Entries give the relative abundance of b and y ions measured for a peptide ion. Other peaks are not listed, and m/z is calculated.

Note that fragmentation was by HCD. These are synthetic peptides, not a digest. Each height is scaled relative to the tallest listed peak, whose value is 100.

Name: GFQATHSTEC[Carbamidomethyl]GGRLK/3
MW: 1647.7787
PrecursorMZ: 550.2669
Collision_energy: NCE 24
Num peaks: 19
147.113 24 y1
205.097 24 b2
333.156 15 b3
345.689 15 y6++
365.169 20 b7++
410.211 5 y7++
504.251 4 y9++
505.241 14 b5
530.341 11 y5
560.230 4 b10++
572.780 20 y10++
623.304 34 y11++
658.822 100 y12++
690.372 15 y6
695.302 16 b13++
722.852 86 y13++
729.331 5 b7
751.844 21 b14++
959.422 4 b9

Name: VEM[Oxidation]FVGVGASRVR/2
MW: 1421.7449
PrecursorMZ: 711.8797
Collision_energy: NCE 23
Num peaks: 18
175.119 42 y1
229.118 12 b2
274.187 7 y2
376.154 19 b3
401.238 4 y8++
450.772 8 y9++
523.222 19 b4
524.307 9 y10++
597.824 100 y11++
622.291 17 b5
645.379 22 y6
662.346 11 y12++
744.448 7 y7
778.380 7 b7
801.469 32 y8
900.537 6 y9
1047.606 5 y10
1248.641 13 b12

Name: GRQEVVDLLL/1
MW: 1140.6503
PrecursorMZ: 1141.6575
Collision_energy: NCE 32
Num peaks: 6
214.130 4 b2
342.188 4 b3
471.231 8 b4
784.395 100 b7
897.479 7 b8
1010.563 11 b9

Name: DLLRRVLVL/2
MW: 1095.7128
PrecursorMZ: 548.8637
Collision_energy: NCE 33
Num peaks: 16
132.102 7 y1
229.118 5 b2
231.170 9 y2
327.706 4 b5++
342.202 1 b3
377.240 3 b6++
378.266 1 y6++
433.782 11 b7++
434.808 15 y7++
483.316 12 b8++
491.350 100 y8++
498.303 1 b4
599.424 4 y5
654.405 1 b5
755.525 1 y6
866.557 1 b7

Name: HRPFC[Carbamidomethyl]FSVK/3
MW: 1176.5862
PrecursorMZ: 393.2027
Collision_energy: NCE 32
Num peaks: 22
147.113 56 y1
147.587 10 b2++
240.644 1 y4++
246.181 9 y2
269.648 8 b4++
294.167 36 b2
333.213 9 y3
349.663 100 b5++
391.220 1 b3
423.197 45 b6++
442.720 2 y7++
466.713 49 b7++
480.282 8 y4
516.248 2 b8++
520.771 9 y8++
538.288 13 b4
640.312 5 y5
698.319 15 b5
787.381 3 y6
845.388 9 b6
884.433 1 y7
932.420 10 b7

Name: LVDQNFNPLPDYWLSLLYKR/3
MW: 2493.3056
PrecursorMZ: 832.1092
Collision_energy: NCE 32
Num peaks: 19
175.119 15 y1
213.160 16 b2
303.214 3 y2
328.187 7 b3
456.245 3 b4
466.277 5 y3
579.361 6 y4
621.356 4 y9++
692.445 3 y5
727.396 35 y11++
779.477 18 y6
783.938 4 y12++
831.400 8 b7
832.464 100 y13++
889.485 7 y14++
1078.641 6 y8
1356.731 4 y10
1453.784 29 y11
1663.921 4 y13